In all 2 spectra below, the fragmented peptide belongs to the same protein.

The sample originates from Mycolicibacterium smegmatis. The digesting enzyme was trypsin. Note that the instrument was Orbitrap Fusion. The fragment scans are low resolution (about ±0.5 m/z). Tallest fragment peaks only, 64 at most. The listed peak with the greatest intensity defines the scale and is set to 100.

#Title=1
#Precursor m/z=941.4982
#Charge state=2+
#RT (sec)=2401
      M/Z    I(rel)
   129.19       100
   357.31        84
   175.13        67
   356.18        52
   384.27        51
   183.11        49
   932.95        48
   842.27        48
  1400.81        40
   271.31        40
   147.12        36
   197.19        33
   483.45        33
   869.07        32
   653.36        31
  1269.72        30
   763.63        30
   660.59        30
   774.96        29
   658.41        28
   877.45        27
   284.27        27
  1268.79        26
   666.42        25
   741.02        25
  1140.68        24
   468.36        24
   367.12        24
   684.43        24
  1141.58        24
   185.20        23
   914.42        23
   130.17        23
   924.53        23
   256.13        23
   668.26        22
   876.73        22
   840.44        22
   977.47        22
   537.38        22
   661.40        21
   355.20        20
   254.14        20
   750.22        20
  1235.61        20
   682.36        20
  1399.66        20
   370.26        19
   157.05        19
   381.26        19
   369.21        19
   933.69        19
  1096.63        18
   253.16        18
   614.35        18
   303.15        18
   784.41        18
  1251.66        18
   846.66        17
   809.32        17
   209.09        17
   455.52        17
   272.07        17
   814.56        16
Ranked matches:
- KAAIVMQYYRGDEPLK: 0.99
Annotated peaks: 129.19 (y1-H2O); 357.31 (y3); 384.27 (b4); 183.11 (b2-NH3); 932.95 (precursor-H2O^2); 842.27 (y14^2); 271.31 (b3); 147.12 (y1); 483.45 (b5); 763.63 (b13^2); 658.41 (y6); 877.45 (y15^2 or a8); 1268.79 (y10); 1140.68 (y9); 468.36 (y4-H2O); 367.12 (b4-NH3); 977.47 (y8); 254.14 (b3-NH3); 750.22 (y12^2); 1399.66 (y11); 253.16 (b3-H2O); 614.35 (b6); 1251.66 (y10-NH3); 455.52 (a5); 814.56 (y7)

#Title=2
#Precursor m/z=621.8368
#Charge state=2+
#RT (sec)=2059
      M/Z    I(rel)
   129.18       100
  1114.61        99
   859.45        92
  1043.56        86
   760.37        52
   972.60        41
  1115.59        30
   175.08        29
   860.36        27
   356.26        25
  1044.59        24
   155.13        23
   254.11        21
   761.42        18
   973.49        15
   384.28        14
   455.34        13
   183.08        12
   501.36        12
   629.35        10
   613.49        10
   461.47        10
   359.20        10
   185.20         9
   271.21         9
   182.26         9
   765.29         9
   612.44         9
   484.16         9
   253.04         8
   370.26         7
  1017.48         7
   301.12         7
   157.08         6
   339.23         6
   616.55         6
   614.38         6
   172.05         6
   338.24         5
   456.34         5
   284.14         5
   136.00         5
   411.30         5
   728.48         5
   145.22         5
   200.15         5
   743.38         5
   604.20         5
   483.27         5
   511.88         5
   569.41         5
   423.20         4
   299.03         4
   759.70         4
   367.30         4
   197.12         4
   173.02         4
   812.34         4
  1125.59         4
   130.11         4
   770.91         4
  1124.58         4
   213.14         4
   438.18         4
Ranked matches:
- KAAIVMQYYR: 0.99
Annotated peaks: 1114.61 (y9); 859.45 (y6); 1043.56 (y8); 760.37 (y5); 972.60 (y7); 1115.59 (y9 13C); 175.08 (y1); 860.36 (y6 13C); 356.26 (a4); 1044.59 (y8 13C); 254.11 (b3-NH3); 761.42 (y5 13C); 973.49 (y7 13C); 384.28 (b4); 455.34 (a5); 183.08 (b2-NH3); 501.36 (y3); 629.35 (y4); 271.21 (b3); 182.26 (b2-H2O); 484.16 (y3-NH3); 157.08 (y1-H2O); 614.38 (b6); 338.24 (y2); 136.00 (imm. Y); 200.15 (b2); 743.38 (y5-NH3); 367.30 (b4-NH3)

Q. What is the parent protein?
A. Ribonucleoside-diphosphate reductase subunit beta (nrdF2, I7FIW0).

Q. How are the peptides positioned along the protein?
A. KAAIVMQYYR (139-148), KAAIVMQYYRGDEPLK (139-154).

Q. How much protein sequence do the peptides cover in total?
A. Covered: 16 of 324 residues = 5%.